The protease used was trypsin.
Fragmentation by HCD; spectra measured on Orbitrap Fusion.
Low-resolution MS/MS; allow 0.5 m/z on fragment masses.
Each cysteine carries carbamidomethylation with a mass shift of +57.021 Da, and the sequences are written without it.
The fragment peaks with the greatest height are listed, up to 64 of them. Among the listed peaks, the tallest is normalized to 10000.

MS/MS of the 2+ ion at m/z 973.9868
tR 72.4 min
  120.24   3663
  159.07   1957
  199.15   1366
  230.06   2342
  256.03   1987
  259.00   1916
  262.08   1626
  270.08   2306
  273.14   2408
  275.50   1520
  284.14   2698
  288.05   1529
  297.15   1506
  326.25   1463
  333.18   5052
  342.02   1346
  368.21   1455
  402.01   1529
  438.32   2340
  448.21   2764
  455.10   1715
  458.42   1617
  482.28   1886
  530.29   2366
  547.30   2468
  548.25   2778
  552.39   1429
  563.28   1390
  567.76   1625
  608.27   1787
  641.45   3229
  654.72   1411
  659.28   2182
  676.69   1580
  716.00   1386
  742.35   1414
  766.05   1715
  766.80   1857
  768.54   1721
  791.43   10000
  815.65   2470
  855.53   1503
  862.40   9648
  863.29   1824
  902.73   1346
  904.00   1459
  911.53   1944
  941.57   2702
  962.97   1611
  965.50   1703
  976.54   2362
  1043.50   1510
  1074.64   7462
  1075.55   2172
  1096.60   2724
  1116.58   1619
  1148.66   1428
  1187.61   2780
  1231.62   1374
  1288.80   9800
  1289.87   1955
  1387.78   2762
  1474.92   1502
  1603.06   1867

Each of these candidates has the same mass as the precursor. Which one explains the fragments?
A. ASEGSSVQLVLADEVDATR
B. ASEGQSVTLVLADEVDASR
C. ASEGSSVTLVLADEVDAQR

The peptide is ASEGQSVTLVLADEVDASR (B). Looking at matched b and y ions, we get 3 for A, 16 for B and 3 for C.

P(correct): 99%
Identified fragments: 159.07 is b2, 262.08 is y2, 270.08 is b3-H2O, 288.05 is b3, 333.18 is y3, 448.21 is y4, 530.29 is y5-NH3, 547.30 is y5, 641.45 is b7-H2O, 659.28 is b7, 742.35 is b8-H2O, 791.43 is y7, 855.53 is b9-H2O, 862.40 is y8, 863.29 is y8 isotope, 1074.64 is y10, 1075.55 is y10 isotope, 1187.61 is y11, 1288.80 is y12, 1289.87 is y12 isotope, 1387.78 is y13, 1474.92 is y14